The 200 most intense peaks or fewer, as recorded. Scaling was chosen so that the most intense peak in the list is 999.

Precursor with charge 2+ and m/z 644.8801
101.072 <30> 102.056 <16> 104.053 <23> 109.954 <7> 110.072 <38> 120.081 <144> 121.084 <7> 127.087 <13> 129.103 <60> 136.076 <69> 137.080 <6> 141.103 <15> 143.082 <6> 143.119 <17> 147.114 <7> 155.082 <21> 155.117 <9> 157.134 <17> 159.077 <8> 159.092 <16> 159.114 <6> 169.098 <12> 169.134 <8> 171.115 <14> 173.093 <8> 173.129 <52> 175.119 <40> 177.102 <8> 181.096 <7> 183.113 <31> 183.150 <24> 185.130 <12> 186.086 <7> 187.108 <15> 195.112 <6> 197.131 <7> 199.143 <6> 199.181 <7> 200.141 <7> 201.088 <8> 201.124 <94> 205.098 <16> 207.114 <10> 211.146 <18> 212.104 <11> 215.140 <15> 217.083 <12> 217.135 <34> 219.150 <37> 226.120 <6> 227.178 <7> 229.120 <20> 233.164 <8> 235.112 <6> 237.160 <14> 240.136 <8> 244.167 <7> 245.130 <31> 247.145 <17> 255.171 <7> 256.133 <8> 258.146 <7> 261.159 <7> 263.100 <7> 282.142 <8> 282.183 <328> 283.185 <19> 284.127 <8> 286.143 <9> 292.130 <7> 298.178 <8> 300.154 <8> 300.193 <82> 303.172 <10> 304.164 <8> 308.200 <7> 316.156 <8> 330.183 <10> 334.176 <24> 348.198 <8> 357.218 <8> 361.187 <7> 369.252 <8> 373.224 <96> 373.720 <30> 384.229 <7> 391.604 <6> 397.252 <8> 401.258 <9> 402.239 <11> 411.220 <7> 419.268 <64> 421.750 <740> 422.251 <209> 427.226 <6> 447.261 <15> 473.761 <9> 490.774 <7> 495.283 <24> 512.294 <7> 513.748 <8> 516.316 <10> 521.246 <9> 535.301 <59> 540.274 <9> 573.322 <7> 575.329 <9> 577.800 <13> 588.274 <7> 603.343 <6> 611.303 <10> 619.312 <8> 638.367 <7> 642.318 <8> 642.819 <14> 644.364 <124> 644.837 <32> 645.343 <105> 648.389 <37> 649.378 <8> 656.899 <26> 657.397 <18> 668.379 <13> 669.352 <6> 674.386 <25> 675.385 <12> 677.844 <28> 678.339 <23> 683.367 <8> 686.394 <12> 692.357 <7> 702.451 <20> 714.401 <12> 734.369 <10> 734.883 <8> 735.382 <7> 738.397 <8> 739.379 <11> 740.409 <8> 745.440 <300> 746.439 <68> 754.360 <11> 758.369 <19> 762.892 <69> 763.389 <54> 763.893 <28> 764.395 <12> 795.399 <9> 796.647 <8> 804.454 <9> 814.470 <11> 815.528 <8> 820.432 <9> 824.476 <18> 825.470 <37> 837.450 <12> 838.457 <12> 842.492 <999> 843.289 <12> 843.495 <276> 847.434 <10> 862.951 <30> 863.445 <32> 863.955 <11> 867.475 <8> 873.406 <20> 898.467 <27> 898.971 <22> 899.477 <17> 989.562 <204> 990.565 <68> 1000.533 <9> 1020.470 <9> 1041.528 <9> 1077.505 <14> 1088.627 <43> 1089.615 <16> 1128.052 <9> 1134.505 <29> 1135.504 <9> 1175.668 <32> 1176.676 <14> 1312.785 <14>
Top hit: LSVFPPLGGVFR
Confidence: 0.99
Could also be: none in contention
Modifications: none
Chemical formula: C63H97N15O14
Bonds covered: 8 of 11
Order not fixed by the main ion series: G8-F11
Interpreted peaks: 120.08 is immonium F | 121.08 is immonium F isotope | 143.12 is internal LG-CO | 159.11 is internal SV-CO | 169.10 is internal SV-H2O | 171.12 is internal LG | 173.13 is a2 | 175.12 is y1 | 183.11 is b2-H2O | 183.15 is internal PL-CO | 187.11 is internal SV | 195.11 is internal PP | 201.12 is b2 | 211.15 is internal PL | 217.14 is internal FP-CO | 219.15 is internal VF-CO | 245.13 is internal FP | 247.15 is internal VF | 282.18 is b3-H2O | 283.19 is b3-H2O isotope | 300.19 is b3 | 304.16 is internal GVF | 308.20 is internal PPL | 334.18 is internal SVF | 361.19 is internal GGVF | 373.22 is y7 2+ | 419.27 is a4 | 421.75 is y8 2+ | 422.25 is y8 2+ isotope | 447.26 is b4 | 495.28 is y9 2+ | 535.30 is y5 | 648.39 is y6 | 745.44 is y7 | 746.44 is y7 isotope | 825.47 is y8-NH3 | 842.49 is y8 | 843.50 is y8 isotope | 989.56 is y9 | 990.57 is y9 isotope | 1088.63 is y10 | 1175.67 is y11 | 1176.68 is y11 isotope

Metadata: The study covers Nitratidesulfovibrio vulgaris str. Hildenborough and Methanococcus maripaludis S2. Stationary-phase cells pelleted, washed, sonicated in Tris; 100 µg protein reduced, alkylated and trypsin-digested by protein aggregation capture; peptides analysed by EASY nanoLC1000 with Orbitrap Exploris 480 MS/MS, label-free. Sample conditions: material: whole cells; medium: CCMA medium, anaerobic, 37 °C; time: stationary phase. The digest was prepared with trypsin. Acquired on Orbitrap Exploris 480 with HCD.